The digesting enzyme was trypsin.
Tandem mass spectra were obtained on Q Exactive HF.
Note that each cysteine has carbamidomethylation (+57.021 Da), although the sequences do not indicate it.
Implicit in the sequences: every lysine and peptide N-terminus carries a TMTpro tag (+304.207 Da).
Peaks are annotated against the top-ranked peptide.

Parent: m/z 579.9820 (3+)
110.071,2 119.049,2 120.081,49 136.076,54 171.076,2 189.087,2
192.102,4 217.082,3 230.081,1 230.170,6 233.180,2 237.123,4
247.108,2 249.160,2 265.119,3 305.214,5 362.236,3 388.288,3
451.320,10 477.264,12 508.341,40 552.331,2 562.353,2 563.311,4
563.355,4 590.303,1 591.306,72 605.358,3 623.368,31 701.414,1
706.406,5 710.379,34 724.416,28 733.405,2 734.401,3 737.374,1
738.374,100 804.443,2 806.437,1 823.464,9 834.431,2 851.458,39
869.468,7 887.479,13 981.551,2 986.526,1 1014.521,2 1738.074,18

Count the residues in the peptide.
10 residues in total.

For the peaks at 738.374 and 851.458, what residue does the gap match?
Delta = 113.084; match: leucine or isoleucine (L/I) (residue mass 113.084).

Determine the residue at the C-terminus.
K, lysine.

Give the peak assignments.
m/z 451.320: y1
m/z 508.341: y2
m/z 623.368: y3
m/z 724.416: y4
m/z 887.479: y5
m/z 362.236: b1
m/z 477.264: b2
m/z 591.306: b3
m/z 738.374: b4
m/z 851.458: b5
m/z 1014.521: b6
m/z 605.358: y3-H2O
m/z 706.406: y4-H2O
m/z 869.468: y5-H2O
m/z 834.431: b5-NH3
m/z 563.311: a3
m/z 710.379: a4
m/z 823.464: a5
m/z 986.526: a6
m/z 189.087: internal TN(deam)-CO
m/z 217.082: internal TN(deam)
m/z 237.123: internal YT-CO
m/z 247.108: internal YT-H2O
m/z 265.119: internal YT
m/z 120.081: Imm-F
m/z 136.076: Imm-Y
m/z 305.214: whole tag

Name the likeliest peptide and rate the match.
GDNFLYTN(deam)GK - 99%

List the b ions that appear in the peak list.
b1, b2, b3, b4, b5 and b6.

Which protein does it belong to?
WD repeat-containing protein 1 (Wdr1, Q5RKI0), residues 29 to 38.